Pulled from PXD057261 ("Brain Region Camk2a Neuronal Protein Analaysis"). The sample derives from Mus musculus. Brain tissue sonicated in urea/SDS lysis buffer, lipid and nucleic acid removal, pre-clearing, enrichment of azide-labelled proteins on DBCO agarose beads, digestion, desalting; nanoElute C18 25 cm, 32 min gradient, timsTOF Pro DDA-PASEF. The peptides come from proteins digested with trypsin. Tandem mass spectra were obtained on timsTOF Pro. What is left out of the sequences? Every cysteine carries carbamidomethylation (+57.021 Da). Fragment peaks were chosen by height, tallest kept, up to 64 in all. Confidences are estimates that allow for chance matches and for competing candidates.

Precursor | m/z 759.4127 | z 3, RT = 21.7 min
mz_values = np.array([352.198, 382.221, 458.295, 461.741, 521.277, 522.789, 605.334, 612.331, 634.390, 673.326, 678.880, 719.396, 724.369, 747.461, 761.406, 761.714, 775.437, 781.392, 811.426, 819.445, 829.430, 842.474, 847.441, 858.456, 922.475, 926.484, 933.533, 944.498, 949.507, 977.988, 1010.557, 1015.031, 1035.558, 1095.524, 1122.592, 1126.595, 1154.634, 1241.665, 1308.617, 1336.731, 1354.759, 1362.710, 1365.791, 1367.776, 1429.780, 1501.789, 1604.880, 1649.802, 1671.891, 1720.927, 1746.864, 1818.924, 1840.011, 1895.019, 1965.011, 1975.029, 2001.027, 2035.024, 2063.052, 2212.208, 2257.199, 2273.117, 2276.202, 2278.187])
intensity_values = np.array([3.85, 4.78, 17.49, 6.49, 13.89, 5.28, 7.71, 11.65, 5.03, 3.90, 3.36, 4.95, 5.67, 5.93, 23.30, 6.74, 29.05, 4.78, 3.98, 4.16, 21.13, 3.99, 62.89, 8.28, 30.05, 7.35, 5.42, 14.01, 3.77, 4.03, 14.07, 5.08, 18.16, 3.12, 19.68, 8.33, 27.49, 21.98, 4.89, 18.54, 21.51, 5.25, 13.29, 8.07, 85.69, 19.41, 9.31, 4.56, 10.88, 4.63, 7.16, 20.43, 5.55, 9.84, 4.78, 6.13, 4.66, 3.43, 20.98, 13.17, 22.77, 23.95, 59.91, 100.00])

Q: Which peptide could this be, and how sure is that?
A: GAPRPPPSSPPLSIM(ox)GLM(ox)PLTK (99%)

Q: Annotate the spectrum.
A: 458.295 y4; 605.334 y5; 775.437 y7; 922.475 y8; 461.741 y8 2+; 1035.558 y9; 1122.592 y10; 1429.780 y13; 1895.019 y18; 382.221 b4; 847.441 b9; 944.498 b10; 521.277 b11 2+; 1154.634 b12; 1241.665 b13; 1354.759 b14; 1501.789 b15; 1671.891 b17; 1818.924 b18; 1015.031 b20 2+; 1365.791 y13-CH4SO; 829.430 b9-H2O; 926.484 b10-H2O; 612.331 b13-H2O 2+; 1336.731 b14-H2O; 819.445 a9

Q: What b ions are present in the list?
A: b4, b9, b10, b11, b12, b13, b14, b15, b17, b18 and b20.

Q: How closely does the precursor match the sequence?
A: Theoretical m/z 759.4096; mass error +4.1 ppm.

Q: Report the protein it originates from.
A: Gamma-aminobutyric acid type B receptor subunit 2 (Gabbr2, Q80T41), residues 44 to 65.